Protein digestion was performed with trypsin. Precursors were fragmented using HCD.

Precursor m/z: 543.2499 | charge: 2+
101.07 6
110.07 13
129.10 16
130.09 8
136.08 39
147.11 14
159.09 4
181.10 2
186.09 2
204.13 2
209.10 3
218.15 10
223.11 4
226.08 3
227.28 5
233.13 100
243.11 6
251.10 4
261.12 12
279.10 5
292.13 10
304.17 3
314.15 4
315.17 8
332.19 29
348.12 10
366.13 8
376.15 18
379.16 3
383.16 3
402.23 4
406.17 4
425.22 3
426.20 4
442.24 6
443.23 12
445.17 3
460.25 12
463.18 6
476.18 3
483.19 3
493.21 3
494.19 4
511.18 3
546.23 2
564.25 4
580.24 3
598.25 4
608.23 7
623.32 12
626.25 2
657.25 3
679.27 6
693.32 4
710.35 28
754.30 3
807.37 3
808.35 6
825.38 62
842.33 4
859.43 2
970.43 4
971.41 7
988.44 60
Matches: {"PYDSYQNAK": "almost certain, 99%"}
Elemental formula: C48H68N12O17
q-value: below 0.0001
Neutral mass: 1084.485 Da
Order not fixed by the main ion series: none
Ions assigned: 101.07 -> Imm-Q, 129.10 -> y1-H2O, 130.09 -> y1-NH3, 136.08 -> Imm-Y, 147.11 -> y1, 186.09 -> internal-NA, 218.15 -> y2, 223.11 -> internal-SY-CO, 233.13 -> a2, 243.11 -> internal-QN, 251.10 -> internal-SY, 261.12 -> b2, 279.10 -> internal-YD, 292.13 -> internal-YQ, 314.15 -> internal-QNA, 315.17 -> y3-NH3, 332.19 -> y3, 348.12 -> internal-YDS-H2O, 366.13 -> internal-YDS, 376.15 -> b3, 379.16 -> internal-SYQ, 406.17 -> internal-YQN, 442.24 -> y4-H2O, 443.23 -> y4-NH3, 445.17 -> b4-H2O, 460.25 -> y4, 463.18 -> b4, 493.21 -> internal-SYQN, 494.19 -> internal-DSYQ, 598.25 -> a5, 608.23 -> b5-H2O, 623.32 -> y5, 626.25 -> b5, 693.32 -> y6-NH3, 710.35 -> y6, 754.30 -> b6, 807.37 -> y7-H2O, 808.35 -> y7-NH3, 825.38 -> y7, 970.43 -> y8-H2O, 971.41 -> y8-NH3, 988.44 -> y8